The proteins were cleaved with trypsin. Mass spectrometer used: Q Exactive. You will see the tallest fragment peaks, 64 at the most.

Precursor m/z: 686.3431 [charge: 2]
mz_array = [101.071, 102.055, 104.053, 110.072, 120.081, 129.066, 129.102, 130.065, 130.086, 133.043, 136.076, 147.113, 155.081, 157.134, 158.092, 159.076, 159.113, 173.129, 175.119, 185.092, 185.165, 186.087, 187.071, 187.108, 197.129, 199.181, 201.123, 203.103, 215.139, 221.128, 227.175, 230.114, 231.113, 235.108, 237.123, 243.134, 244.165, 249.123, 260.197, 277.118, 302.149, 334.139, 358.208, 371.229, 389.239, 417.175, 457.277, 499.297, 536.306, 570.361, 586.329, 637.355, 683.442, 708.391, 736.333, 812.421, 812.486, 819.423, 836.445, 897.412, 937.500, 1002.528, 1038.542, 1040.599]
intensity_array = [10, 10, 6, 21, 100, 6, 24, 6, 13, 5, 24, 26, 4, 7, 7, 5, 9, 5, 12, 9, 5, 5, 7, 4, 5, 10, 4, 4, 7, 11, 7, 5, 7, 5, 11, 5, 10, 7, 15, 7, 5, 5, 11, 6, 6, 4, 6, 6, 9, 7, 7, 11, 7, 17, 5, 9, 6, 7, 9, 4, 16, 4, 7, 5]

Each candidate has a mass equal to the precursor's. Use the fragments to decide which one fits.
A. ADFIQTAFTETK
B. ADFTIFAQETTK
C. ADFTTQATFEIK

C. Count of matched b and y ions: 4 for A, 5 for B and 11 for C.

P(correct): 99%
Peak assignments:
| m/z | ion |
|---|---|
| 147.11 | y_1 |
| 260.20 | y_2 |
| 389.24 | y_3 |
| 536.31 | y_4 |
| 637.36 | y_5 |
| 708.39 | y_6 |
| 836.45 | y_7 |
| 937.50 | y_8 |
| 1038.54 | y_9 |
| 187.07 | b_2 |
| 334.14 | b_3 |
| 129.10 | y_1-H2O |
| 130.09 | y_1-NH3 |
| 371.23 | y_3-H2O |
| 819.42 | y_7-NH3 |
| 417.18 | b_4-H2O |
| 159.08 | a_2 |
| 185.09 | int(TT-H2O) |
| 203.10 | int(TT) |
| 215.14 | int(EI-CO) |
| 221.13 | int(FT-CO) |
| 230.11 | int(TQ) |
| 231.11 | int(FT-H2O) |
| 243.13 | int(EI) |
| 249.12 | int(FT) |
| 277.12 | int(FE) |
| 101.07 | imm(Q) |
| 102.06 | imm(E) |
| 120.08 | imm(F) |